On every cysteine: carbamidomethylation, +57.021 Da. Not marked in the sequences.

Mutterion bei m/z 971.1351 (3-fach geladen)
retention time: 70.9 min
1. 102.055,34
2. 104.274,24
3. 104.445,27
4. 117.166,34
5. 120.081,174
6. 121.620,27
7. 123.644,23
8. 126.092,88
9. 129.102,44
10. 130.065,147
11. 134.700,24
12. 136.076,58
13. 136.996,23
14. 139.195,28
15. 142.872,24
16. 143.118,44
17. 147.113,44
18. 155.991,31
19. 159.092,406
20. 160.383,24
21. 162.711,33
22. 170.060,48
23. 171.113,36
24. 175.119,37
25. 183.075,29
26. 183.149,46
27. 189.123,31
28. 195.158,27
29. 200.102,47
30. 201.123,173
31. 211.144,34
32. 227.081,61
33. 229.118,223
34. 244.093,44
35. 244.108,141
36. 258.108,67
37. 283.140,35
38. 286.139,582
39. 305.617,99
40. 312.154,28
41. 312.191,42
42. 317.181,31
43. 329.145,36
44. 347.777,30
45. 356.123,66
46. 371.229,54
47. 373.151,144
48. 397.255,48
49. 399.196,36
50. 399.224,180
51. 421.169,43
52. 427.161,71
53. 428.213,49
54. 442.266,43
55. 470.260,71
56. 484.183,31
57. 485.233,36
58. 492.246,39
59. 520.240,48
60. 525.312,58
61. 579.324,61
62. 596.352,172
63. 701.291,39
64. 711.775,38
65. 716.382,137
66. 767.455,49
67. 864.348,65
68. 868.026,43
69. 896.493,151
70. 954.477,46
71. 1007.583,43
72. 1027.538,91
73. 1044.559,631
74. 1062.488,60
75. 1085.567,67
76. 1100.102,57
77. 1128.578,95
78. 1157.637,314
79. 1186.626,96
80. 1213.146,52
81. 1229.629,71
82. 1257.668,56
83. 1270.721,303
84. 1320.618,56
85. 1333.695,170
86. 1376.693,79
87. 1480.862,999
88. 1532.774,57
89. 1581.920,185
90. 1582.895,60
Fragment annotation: y_1 +K 147.113, y_3 +HL 397.255, y_5 +GA 525.312, y_6 +A 596.352, y_7 +K(+43.01) 767.455, y_8 +E 896.493, y_9 +M 1027.538, y_10 +T 1128.578, y_11 +T 1229.629, y_12 +F 1376.693, y_14 +GV 1532.774, b_2 +WG 244.108, b_3 +E 373.151, b_7 701.291, b_8 +Y 864.348, b_10 +VV 1062.488, y_1-H2O 129.102, y_6-NH3 579.324, internal AGA 200.102, internal GEA 258.108, internal EAGA 329.145, internal GAEY 421.169, imm E 102.055, imm F 120.081, imm Y 136.076, imm W 159.092
First choice: WGEAGAEYVVESTGVFTTMEK(+43.01)AGAHLK
Probability correct: 90%
Alternatives: none in contention
Modified residues: carbamylation on K21
Calculated monoisotopic mass: 2910.3858 Da
Intensity explained: 27%
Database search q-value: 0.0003
Observed mass: 2910.383 Da
Order taken from the database: W1-G2, A4-E7, E11-T13, G14-V15, G23-A24, H25-L26

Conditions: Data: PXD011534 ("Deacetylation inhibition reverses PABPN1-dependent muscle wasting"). Organism of origin: Mus musculus. The sample: genotype: PABPN1 knockdown (shRNA); extract: acetyl-lysine peptide enrichment. Digestion: trypsin. The peptides were measured on Q Exactive.